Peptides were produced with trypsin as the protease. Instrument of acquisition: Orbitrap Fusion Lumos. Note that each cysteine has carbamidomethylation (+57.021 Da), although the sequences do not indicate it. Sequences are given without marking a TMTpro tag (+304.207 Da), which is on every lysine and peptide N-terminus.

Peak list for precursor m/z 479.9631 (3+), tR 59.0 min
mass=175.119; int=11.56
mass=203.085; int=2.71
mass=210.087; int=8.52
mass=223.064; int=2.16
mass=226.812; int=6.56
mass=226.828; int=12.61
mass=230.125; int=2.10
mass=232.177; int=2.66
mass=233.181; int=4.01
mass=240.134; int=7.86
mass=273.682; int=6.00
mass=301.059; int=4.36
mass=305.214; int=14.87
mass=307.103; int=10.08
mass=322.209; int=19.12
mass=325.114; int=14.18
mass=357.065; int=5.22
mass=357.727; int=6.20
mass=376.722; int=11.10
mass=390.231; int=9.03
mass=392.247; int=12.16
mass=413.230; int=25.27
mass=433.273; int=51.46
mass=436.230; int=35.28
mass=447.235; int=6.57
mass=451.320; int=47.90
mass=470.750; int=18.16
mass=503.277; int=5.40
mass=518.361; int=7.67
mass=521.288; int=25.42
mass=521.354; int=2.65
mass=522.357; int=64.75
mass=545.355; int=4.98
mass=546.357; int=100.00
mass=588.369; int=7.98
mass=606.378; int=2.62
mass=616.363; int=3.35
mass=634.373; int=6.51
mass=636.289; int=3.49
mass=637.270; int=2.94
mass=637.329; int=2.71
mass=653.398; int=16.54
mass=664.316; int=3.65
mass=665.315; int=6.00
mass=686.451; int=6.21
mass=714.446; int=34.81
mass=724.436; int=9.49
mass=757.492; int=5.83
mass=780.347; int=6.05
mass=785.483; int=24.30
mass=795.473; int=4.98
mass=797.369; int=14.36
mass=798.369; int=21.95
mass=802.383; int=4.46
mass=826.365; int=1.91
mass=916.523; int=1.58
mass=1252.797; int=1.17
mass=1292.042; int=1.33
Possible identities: {"QLPAAMAK": "very strong, 99%"}
Monoisotopic mass: 1436.8671 Da
Error: +0.3 ppm
Share of listed intensity explained: 53%
Peak assignments:
451.32,y1
522.36,y2
653.40,y3
724.44,y4
795.47,y5
433.27,b1
546.36,b2
714.45,b4
785.48,b5
916.52,b6
518.36,a2
686.45,a4
757.49,a5
203.09,internal AM
240.13,internal PAA
305.21,intact tag